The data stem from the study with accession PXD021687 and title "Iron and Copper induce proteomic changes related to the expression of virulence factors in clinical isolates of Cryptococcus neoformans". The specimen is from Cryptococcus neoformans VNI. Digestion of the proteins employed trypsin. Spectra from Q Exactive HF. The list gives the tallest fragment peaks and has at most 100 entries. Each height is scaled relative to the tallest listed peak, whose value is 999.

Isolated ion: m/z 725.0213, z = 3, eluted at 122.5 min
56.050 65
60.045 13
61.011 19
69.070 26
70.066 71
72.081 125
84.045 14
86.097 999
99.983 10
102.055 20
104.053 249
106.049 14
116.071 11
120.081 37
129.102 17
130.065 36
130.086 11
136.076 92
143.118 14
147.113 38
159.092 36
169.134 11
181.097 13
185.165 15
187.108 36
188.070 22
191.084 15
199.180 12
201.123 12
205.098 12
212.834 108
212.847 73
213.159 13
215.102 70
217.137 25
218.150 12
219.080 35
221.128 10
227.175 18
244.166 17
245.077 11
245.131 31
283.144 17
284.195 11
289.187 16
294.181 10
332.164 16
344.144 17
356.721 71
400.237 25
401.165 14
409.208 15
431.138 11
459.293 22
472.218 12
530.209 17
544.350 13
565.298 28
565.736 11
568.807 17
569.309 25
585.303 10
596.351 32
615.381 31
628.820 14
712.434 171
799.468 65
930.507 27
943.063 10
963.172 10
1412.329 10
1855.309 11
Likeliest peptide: VDEGEEGDWLIMSPGVGLAAK (prob. 99%)
Elemental formula: C95H149N23O33S | Share of listed intensity explained: 73% | Taxon: Cryptococcus neoformans | Stretches of unproven order: V1-D2, E6-I11, G15-V16, G17-L18
Fragment annotation: 147.113 is y1, 218.150 is y2, 289.187 is y3, 459.293 is y5, 615.381 is y7, 712.434 is y8, 356.721 is y8^2, 799.468 is y9, 400.237 is y9^2, 930.507 is y10, 215.102 is b2, 344.144 is b3, 401.165 is b4, 530.209 is b5, 129.102 is y1-18, 130.086 is y1-17, 201.123 is y2-17, 187.108 is a2, 191.084 is internal MS-28, 199.180 is internal LI-28, 217.137 is internal IM-28, 219.080 is internal MS, 227.175 is internal LI, 245.077 is internal DE, 245.131 is internal IM, 332.164 is internal IMS, 431.138 is internal DEGE, 472.218 is internal GDWL, 60.045 is immonium S, 70.066 is immonium P, 72.081 is immonium V, 84.045 is immonium E-18, 86.097 is immonium L/I, 102.055 is immonium E, 104.053 is immonium M, 159.092 is immonium W